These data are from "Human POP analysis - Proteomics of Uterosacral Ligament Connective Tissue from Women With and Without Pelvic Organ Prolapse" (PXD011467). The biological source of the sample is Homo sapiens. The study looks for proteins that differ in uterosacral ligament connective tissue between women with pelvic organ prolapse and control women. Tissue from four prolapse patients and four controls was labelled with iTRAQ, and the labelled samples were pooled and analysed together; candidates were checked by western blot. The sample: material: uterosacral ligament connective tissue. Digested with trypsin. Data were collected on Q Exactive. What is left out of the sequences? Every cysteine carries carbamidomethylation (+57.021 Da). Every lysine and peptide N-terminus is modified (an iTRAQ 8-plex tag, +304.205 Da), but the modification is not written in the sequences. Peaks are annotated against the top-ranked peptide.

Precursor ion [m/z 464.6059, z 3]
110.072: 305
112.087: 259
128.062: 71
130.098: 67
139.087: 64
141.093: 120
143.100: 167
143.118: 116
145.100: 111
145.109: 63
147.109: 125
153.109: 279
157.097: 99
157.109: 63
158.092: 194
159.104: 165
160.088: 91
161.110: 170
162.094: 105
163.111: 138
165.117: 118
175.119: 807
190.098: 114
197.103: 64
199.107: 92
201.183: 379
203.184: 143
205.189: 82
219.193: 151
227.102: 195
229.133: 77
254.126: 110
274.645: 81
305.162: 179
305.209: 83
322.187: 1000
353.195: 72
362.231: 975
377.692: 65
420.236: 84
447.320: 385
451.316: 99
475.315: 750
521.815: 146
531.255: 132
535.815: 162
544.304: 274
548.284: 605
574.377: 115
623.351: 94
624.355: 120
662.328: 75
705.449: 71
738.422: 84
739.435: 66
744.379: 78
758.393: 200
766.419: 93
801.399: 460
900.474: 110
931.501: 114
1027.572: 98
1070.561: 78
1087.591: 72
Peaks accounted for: {"y1": 175.12, "y2": 322.19, "y4": 548.28, "y4 2+": 274.65, "b1": 362.23, "b2": 475.32, "b3": 574.38, "b8 2+": 535.82, "y1-H2O": 157.11, "y1-NH3": 158.09, "y2-NH3": 305.16, "y4-NH3": 531.26, "y6-NH3": 744.38, "y7-NH3": 801.40, "y8-NH3": 900.47, "a2": 447.32, "int VG": 157.10, "int PE-CO": 199.11, "int PE": 227.10, "immonium R-NH3": 112.09, "whole tag": 305.21}
Rank 1: GLVGGRPEFR
Chance of being right: 99%
Mods: only the fixed ones; Chemical formula: C55[13C]7H102N19[15N]O16; Theoretical neutral mass: 1390.7988 Da; Precursor error: -2.1 ppm; Share of listed intensity explained: 56%; Bonds covered: 6 of 9; Protein's organism: Homo sapiens; Precursor neutral mass: 1390.796 Da; Stretches of unproven order: G4-R6, P7-E8